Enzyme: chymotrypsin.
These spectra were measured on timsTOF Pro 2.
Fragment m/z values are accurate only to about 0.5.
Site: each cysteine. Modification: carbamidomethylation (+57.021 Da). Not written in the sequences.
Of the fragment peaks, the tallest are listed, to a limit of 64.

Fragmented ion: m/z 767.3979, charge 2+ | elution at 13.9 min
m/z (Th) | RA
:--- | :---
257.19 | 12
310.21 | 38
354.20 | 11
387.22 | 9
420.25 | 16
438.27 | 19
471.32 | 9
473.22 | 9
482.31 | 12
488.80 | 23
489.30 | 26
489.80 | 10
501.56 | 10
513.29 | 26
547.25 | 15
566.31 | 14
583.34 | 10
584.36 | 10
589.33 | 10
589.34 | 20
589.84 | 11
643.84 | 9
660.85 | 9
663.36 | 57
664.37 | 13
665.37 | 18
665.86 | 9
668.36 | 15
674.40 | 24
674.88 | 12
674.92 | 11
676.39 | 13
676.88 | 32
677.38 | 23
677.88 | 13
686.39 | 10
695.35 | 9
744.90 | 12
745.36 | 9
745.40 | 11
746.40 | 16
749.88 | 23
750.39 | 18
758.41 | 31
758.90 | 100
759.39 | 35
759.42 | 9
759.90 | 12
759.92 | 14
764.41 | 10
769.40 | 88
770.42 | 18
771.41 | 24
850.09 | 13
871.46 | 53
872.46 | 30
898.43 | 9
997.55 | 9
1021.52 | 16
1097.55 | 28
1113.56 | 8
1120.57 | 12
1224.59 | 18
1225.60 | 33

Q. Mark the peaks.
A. 310.21 -> y2; 438.27 -> y3; 566.31 -> y4; 663.36 -> y5; 764.41 -> y6; 1021.52 -> y8; 1120.57 -> y9; 589.34 -> y10++; 674.40 -> y12++; 513.29 -> b6; 871.46 -> b9; 1224.59 -> b12; 676.88 -> b13++; 420.25 -> y3-H2O; 746.40 -> y6-H2O; 758.41 -> p-H2O++; 664.37 -> y5 isotope; 872.46 -> b9 isotope

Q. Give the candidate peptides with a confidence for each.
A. GEGLGVKETPQQKY (confidence 0.99)